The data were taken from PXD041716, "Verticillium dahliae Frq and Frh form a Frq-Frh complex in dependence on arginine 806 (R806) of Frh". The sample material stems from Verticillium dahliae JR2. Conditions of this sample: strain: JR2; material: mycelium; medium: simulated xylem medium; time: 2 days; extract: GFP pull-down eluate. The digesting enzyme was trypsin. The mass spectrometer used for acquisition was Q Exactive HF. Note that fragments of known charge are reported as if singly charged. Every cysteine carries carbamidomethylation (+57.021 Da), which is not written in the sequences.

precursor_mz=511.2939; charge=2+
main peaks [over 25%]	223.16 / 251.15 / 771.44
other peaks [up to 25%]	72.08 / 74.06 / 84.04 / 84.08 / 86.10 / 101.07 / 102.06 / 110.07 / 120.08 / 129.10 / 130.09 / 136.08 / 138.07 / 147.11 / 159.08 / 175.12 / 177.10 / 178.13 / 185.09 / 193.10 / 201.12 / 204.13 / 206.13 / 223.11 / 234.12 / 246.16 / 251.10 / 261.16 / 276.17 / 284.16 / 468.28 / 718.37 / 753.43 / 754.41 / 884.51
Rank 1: HIPSVLEAR (98%)
Mods: none
Formula: C45H76N14O13
Precursor mass error: +1.6 ppm
Backbone bonds with an ion: 3 of 8
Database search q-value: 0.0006
Species: Verticillium dahliae
Observed mass: 1020.573 Da
Termini: one end was not made by the enzyme
Order not shown by the fragments: H1-I2, P3-E7
What each peak is: a2 223.16, y7 771.44, b2 251.15, H immonium 110.07, L/I immonium 86.10, y2 246.16, y1 175.12, V immonium 72.08, E-H2O immonium 84.04, E immonium 102.06, y7-NH3 754.41, y7-H2O 753.43, int PSV 284.16, int PS 185.09